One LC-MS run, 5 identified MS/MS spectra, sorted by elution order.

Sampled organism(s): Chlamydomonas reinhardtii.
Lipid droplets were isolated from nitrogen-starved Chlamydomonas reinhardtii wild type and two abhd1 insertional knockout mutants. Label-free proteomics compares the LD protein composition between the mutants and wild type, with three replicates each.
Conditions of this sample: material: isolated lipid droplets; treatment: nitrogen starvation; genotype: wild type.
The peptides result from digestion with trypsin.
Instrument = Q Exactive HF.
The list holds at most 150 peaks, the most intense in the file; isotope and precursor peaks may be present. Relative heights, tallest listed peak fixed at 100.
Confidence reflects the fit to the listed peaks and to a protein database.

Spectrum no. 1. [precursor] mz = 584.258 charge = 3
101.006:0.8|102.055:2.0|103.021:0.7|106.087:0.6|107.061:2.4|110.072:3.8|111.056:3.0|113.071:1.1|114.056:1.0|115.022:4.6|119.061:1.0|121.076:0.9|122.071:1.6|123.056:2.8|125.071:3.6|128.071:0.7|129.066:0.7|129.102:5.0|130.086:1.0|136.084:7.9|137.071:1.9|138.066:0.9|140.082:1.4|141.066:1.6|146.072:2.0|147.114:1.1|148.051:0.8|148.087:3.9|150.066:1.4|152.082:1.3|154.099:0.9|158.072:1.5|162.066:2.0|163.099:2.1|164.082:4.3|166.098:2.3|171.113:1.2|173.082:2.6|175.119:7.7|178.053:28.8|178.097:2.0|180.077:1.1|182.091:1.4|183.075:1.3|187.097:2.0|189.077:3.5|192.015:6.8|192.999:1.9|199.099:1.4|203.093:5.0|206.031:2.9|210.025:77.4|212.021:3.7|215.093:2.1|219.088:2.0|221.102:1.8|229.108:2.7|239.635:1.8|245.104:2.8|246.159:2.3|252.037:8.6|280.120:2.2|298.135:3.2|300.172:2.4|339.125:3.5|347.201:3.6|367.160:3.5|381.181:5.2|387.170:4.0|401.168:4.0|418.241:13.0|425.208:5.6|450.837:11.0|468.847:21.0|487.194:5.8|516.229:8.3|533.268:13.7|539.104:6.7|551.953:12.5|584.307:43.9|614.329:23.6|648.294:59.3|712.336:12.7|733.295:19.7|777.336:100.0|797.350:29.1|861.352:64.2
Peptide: RNM[Oxidation]EEGAGLEDDATAR - high, 99%
PTMs: oxidation on M3
Residues the ladder does not order: R1-G6, A7-G8
Fragment assignments:
  175.12 y1
  246.16 y2
  347.20 y3
  418.24 y4
  533.27 y5
  648.29 y6
  777.34 y7
  733.30 b6
  861.35 b8
  797.35 b8-CH4SO
  129.07 int(GA)
  171.11 int(GL)
  102.06 imm(E)

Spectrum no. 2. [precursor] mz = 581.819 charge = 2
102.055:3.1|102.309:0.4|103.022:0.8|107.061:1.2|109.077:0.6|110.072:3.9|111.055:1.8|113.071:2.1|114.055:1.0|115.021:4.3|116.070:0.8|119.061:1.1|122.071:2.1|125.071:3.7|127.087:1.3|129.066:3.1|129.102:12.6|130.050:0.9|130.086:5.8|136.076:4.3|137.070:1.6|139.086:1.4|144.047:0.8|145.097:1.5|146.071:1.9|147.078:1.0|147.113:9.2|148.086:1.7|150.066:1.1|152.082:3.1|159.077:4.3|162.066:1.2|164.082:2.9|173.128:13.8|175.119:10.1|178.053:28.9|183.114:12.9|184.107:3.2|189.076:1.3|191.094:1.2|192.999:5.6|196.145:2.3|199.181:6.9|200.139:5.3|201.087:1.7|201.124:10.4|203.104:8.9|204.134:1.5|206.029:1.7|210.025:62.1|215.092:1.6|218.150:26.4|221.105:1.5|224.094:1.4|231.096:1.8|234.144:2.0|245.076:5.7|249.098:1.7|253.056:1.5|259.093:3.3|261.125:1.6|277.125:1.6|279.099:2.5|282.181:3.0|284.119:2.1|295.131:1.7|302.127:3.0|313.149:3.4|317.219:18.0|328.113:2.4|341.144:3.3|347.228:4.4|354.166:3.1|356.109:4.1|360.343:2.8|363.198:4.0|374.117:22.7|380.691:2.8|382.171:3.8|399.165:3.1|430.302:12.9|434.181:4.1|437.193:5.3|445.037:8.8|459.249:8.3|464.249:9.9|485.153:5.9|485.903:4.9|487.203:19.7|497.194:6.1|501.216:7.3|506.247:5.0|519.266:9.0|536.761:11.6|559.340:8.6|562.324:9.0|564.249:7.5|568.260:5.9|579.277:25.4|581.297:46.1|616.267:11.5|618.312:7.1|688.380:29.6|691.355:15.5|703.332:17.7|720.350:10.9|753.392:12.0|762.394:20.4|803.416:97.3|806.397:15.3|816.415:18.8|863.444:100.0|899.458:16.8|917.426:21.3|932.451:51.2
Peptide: VTVTAESQLSK - high, 99%
PTMs: none
Residues the ladder does not order: V1-T2, S7-Q8
Fragment assignments:
  147.11 y1
  234.14 y2
  347.23 y3
  562.32 y5
  691.36 y6
  762.39 y7
  863.44 y8
  201.12 b2
  816.42 b8
  129.10 y1-H2O
  130.09 y1-NH3
  183.11 b2-H2O
  282.18 b3-H2O
  173.13 a2
  102.06 imm(E)

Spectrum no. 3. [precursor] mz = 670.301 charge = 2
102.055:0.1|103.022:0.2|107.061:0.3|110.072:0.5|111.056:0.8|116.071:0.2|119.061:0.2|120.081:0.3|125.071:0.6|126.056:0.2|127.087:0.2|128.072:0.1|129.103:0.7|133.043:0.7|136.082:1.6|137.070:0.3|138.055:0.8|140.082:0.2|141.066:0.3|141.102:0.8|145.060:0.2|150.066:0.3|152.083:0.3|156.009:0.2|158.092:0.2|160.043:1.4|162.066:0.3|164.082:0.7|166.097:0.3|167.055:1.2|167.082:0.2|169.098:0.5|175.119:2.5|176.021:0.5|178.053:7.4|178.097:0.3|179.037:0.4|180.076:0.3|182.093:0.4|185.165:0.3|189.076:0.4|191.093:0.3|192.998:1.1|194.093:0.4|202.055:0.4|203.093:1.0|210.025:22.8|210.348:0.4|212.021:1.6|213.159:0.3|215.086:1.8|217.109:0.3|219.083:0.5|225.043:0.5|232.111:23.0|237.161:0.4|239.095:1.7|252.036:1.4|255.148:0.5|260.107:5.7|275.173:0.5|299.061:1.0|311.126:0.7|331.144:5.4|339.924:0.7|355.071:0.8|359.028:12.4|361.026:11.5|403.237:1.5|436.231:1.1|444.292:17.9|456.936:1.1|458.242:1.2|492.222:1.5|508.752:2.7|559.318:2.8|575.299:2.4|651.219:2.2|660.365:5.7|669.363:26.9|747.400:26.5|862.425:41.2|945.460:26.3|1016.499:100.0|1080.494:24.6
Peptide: C[Carbamidomethyl]VAM[Oxidation]DSTDGLVR - high, 99%
PTMs: carbamidomethylation on C1 and oxidation on M4
Residues the ladder does not order: C1-V2, G9-V11
Fragment assignments:
  175.12 y1
  444.29 y4
  559.32 y5
  660.37 y6
  747.40 y7
  862.43 y8
  1080.49 y10
  260.11 b2
  331.14 b3
  158.09 y1-NH3
  945.46 y9-CH4SO
  1016.50 y10-CH4SO
  133.04 a1
  232.11 a2
  185.17 int(LV-CO)
  213.16 int(LV)

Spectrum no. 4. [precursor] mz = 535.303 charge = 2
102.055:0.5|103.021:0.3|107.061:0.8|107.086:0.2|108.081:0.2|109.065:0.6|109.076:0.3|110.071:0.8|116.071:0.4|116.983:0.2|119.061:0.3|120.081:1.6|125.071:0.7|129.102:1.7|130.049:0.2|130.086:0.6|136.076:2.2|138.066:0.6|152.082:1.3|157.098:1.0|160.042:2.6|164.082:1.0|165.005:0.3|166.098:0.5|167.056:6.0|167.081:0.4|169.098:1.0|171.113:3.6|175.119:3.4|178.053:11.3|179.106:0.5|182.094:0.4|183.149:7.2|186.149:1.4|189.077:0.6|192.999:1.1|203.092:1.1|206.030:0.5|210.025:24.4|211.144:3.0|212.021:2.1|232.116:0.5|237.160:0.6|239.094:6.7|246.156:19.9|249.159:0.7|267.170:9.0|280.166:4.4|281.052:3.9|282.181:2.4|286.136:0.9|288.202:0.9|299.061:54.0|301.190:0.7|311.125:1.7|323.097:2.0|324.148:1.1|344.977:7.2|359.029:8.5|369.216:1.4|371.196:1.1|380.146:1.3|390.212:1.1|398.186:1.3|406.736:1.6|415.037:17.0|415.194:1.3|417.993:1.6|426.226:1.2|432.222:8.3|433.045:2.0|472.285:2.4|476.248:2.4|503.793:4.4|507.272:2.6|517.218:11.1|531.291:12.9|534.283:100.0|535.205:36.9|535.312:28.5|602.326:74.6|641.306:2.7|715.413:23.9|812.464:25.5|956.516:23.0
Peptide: LGSPIAVADAR - high, 99%
PTMs: none
Residues the ladder does not order: A8-D9
Fragment assignments:
  175.12 y1
  246.16 y2
  432.22 y4
  531.29 y5
  602.33 y6
  715.41 y7
  812.46 y8
  406.74 y8++
  956.52 y10
  171.11 b2
  415.19 y4-NH3
  183.15 int(PI-CO)
  211.14 int(PI)
  282.18 int(PIA)
  369.22 int(SPIA)

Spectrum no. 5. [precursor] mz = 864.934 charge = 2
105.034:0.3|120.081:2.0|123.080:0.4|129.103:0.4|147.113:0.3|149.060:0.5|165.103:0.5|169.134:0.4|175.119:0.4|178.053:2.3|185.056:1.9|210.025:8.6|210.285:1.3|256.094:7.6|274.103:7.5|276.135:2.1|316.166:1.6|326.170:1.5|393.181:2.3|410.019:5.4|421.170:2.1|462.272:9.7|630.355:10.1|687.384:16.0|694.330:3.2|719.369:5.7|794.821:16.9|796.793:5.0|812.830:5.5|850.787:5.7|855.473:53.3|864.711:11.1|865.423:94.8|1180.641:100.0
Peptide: DSAFQPVEPAGPAPFAK - fairly high, 90%
PTMs: none
Residues the ladder does not order: D1-A3, P6-E8, P9-A10, P12-A13, P14-A16
Fragment assignments:
  147.11 y1
  462.27 y4
  630.36 y6
  687.38 y7
  855.47 y9
  1180.64 y12
  274.10 b3
  421.17 b4
  129.10 y1-H2O
  719.37 y14-H2O++
  185.06 b2-H2O
  256.09 b3-H2O
  276.14 int(FQ)
  316.17 int(APF)
  326.17 int(PVE)
  120.08 imm(F)